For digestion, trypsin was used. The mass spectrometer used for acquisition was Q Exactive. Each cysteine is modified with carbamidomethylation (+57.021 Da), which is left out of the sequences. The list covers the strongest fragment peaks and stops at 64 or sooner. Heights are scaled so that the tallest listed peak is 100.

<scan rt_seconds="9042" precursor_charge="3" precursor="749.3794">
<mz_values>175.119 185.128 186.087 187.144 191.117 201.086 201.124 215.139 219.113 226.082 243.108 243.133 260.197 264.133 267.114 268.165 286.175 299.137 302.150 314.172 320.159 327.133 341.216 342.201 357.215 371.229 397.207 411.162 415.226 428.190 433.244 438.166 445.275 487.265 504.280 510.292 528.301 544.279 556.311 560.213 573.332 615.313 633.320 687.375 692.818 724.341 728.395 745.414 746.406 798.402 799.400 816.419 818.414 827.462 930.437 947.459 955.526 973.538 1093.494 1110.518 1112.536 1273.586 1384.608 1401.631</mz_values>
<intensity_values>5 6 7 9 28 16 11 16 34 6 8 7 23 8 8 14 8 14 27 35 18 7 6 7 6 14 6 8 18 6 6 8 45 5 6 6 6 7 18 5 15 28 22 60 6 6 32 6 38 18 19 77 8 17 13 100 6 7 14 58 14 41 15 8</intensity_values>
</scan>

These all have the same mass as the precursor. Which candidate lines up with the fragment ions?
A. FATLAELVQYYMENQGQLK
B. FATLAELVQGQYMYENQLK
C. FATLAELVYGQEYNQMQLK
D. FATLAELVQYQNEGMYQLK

Answer: A
Matched b and y ion counts: 16 for A, 10 for B, 8 for C and 11 for D.

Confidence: 0.99
Ion assignments:
m/z 185.13: internal LA
m/z 186.09: internal QG
m/z 187.14: internal TL-CO
m/z 191.12: a2
m/z 201.09: internal AE
m/z 215.14: internal TL
m/z 219.11: b2
m/z 243.11: internal NQ
m/z 243.13: internal EL
m/z 260.20: y2
m/z 268.17: internal ATL-H2O
m/z 286.18: internal ATL
m/z 299.14: internal YY-CO
m/z 302.15: b3-H2O
m/z 314.17: internal LAE
m/z 320.16: b3
m/z 327.13: internal YY
m/z 341.22: internal LVQ
m/z 342.20: internal ELV
m/z 357.22: internal ATLA
m/z 371.23: y3-NH3
m/z 415.23: b4-H2O
m/z 428.19: internal NQGQ
m/z 433.24: b4
m/z 445.28: y4
m/z 504.28: b5
m/z 556.31: y5-NH3
m/z 573.33: y5
m/z 615.31: b6-H2O
m/z 633.32: b6
m/z 687.38: y6
m/z 692.82: y11-NH3²⁺
m/z 728.40: b7-H2O
m/z 746.41: b7
m/z 798.40: y7-H2O
m/z 799.40: y7-NH3
m/z 816.42: y7
m/z 827.46: b8-H2O
m/z 930.44: y8-NH3
m/z 947.46: y8
m/z 955.53: b9-H2O
m/z 973.54: b9
m/z 1093.49: y9-NH3
m/z 1110.52: y9
m/z 1273.59: y10
m/z 1384.61: y11-NH3
m/z 1401.63: y11